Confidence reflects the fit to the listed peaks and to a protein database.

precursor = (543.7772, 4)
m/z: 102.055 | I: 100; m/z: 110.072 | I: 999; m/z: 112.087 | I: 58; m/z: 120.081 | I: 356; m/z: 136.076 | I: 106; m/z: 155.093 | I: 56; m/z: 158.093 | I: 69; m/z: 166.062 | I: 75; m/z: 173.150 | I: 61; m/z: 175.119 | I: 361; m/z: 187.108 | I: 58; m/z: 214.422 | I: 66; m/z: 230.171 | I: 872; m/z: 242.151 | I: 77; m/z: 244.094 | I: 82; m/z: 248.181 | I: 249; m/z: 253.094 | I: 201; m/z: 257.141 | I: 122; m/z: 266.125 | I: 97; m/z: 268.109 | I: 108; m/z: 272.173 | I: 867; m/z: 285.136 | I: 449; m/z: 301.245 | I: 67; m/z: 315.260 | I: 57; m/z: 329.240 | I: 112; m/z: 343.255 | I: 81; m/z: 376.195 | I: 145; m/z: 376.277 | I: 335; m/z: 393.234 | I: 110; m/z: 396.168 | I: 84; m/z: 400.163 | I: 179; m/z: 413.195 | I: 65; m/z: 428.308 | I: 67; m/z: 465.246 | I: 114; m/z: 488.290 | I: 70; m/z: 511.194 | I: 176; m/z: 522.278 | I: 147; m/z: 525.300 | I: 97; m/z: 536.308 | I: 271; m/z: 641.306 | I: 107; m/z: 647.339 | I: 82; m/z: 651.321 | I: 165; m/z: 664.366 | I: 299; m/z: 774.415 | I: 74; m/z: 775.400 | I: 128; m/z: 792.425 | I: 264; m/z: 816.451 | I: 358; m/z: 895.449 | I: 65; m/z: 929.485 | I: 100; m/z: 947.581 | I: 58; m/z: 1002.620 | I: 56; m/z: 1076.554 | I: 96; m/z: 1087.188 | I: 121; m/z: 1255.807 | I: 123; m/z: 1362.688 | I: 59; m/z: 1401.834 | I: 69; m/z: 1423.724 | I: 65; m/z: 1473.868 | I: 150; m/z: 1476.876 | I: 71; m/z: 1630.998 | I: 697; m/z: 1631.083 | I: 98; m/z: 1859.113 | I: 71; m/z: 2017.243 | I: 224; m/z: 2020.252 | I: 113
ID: LQFHDVAGDIFHQQC(cam)K(tmt)
Estimated probability: 99%
Chemical formula: C94[13C]4H147N26[15N]O27S
Theoretical neutral mass: 2171.0785 Da
Mass error: +0.5 ppm
Intensity explained: 40%
Backbone bonds with an ion: 8 of 15
Precursor neutral mass: 2171.080 Da
Marked peaks:
m/z: 102.055 | I: 100 (unassigned); m/z: 110.072 | I: 999 (imm(H)); m/z: 112.087 | I: 58 (unassigned); m/z: 120.081 | I: 356 (imm(F)); m/z: 136.076 | I: 106 (unassigned); m/z: 155.093 | I: 56 (unassigned); m/z: 158.093 | I: 69 (unassigned); m/z: 166.062 | I: 75 (unassigned); m/z: 173.150 | I: 61 (unassigned); m/z: 175.119 | I: 361 (unassigned); m/z: 187.108 | I: 58 (unassigned); m/z: 214.422 | I: 66 (unassigned); m/z: 230.171 | I: 872 (intact tag); m/z: 242.151 | I: 77 (b2); m/z: 244.094 | I: 82 (int. AGD); m/z: 248.181 | I: 249 (unassigned); m/z: 253.094 | I: 201 (unassigned); m/z: 257.141 | I: 122 (unassigned); m/z: 266.125 | I: 97 (unassigned); m/z: 268.109 | I: 108 (unassigned); m/z: 272.173 | I: 867 (unassigned); m/z: 285.136 | I: 449 (unassigned); m/z: 301.245 | I: 67 (unassigned); m/z: 315.260 | I: 57 (unassigned); m/z: 329.240 | I: 112 (unassigned); m/z: 343.255 | I: 81 (unassigned); m/z: 376.195 | I: 145 (unassigned); m/z: 376.277 | I: 335 (y1); m/z: 393.234 | I: 110 (unassigned); m/z: 396.168 | I: 84 (unassigned); m/z: 400.163 | I: 179 (int. FHD); m/z: 413.195 | I: 65 (int. QFH); m/z: 428.308 | I: 67 (unassigned); m/z: 465.246 | I: 114 (y5(2+)); m/z: 488.290 | I: 70 (unassigned); m/z: 511.194 | I: 176 (unassigned); m/z: 522.278 | I: 147 (unassigned); m/z: 525.300 | I: 97 (unassigned); m/z: 536.308 | I: 271 (y2); m/z: 641.306 | I: 107 (b5); m/z: 647.339 | I: 82 (y3-NH3); m/z: 651.321 | I: 165 (unassigned); m/z: 664.366 | I: 299 (y3); m/z: 774.415 | I: 74 (y4-H2O); m/z: 775.400 | I: 128 (y4-NH3); m/z: 792.425 | I: 264 (y4); m/z: 816.451 | I: 358 (unassigned); m/z: 895.449 | I: 65 (unassigned); m/z: 929.485 | I: 100 (y5); m/z: 947.581 | I: 58 (unassigned); m/z: 1002.620 | I: 56 (unassigned); m/z: 1076.554 | I: 96 (y6); m/z: 1087.188 | I: 121 (unassigned); m/z: 1255.807 | I: 123 (unassigned); m/z: 1362.688 | I: 59 (unassigned); m/z: 1401.834 | I: 69 (unassigned); m/z: 1423.724 | I: 65 (unassigned); m/z: 1473.868 | I: 150 (unassigned); m/z: 1476.876 | I: 71 (unassigned); m/z: 1630.998 | I: 697 (unassigned); m/z: 1631.083 | I: 98 (unassigned); m/z: 1859.113 | I: 71 (unassigned); m/z: 2017.243 | I: 224 (unassigned); m/z: 2020.252 | I: 113 (unassigned)

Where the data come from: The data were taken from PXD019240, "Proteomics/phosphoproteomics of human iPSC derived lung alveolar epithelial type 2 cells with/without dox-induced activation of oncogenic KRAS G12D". The sample was taken from Homo sapiens. Digestion enzyme: trypsin. Measurements were performed with Q Exactive HF-X as the instrument. Peaks come from MaxQuant's processed lists, in which most multiply charged fragments are given as 1+.